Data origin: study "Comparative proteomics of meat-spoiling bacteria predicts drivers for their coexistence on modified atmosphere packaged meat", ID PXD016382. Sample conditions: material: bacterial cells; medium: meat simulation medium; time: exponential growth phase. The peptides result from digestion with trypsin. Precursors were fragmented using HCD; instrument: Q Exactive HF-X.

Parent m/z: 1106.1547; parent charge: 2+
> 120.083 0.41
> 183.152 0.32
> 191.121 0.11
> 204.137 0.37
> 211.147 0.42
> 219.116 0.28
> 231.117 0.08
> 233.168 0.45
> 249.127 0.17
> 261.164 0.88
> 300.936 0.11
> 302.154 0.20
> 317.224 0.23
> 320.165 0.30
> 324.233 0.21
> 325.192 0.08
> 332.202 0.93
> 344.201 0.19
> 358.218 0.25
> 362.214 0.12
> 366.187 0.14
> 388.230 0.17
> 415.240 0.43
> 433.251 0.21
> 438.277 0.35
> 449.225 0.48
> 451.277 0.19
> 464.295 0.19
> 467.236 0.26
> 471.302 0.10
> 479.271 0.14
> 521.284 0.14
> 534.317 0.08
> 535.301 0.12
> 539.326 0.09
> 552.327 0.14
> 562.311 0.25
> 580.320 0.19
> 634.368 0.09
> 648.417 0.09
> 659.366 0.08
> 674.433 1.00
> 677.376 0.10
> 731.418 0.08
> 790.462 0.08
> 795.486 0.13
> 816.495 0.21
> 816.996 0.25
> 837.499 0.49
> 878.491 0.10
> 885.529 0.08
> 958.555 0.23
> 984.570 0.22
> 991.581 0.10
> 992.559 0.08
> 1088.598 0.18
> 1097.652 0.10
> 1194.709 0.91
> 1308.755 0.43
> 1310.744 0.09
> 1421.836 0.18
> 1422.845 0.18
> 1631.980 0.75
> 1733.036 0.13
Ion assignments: 120.08 (imm(F)); 183.15 (int PI-CO); 191.12 (int FA-CO); 204.14 (y2); 211.15 (int PI); 219.12 (int FA); 231.12 (int FT-H2O); 233.17 (a2); 249.13 (int FT); 261.16 (b2); 302.15 (int AFT-H2O); 317.22 (y3); 320.17 (int AFT); 324.23 (int PIL); 325.19 (int LNP); 332.20 (b3); 358.22 (int PLF); 366.19 (int FAF); 438.28 (int PILN); 451.28 (a4); 464.30 (y4); 467.24 (int FAFT); 471.30 (int PLFI); 479.27 (b4); 521.28 (int PLFY); 552.33 (a5); 562.31 (b5-H2O); 580.32 (b5); 648.42 (int PILNPL); 659.37 (b6-H2O); 674.43 (y6); 677.38 (b6); 731.42 (int PLFYPL); 790.46 (b7); 816.50 (y14 2+); 817.00 (y14 2+ 13C); 837.50 (y7); 885.53 (b8-H2O); 984.57 (y8); 1097.65 (y9); 1194.71 (y10); 1308.76 (y11); 1421.84 (y12); 1422.85 (y12 13C); 1631.98 (y14); 1733.04 (y15)
Hits: {"IFAFTPILNPLFYPLFIGK": "99%"}
Modified residues: none | Theoretical neutral mass: 2210.2544 Da | Mass error: +18.3 ppm | Intensity explained: 81% | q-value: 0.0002 | Neutral mass: 2210.295 Da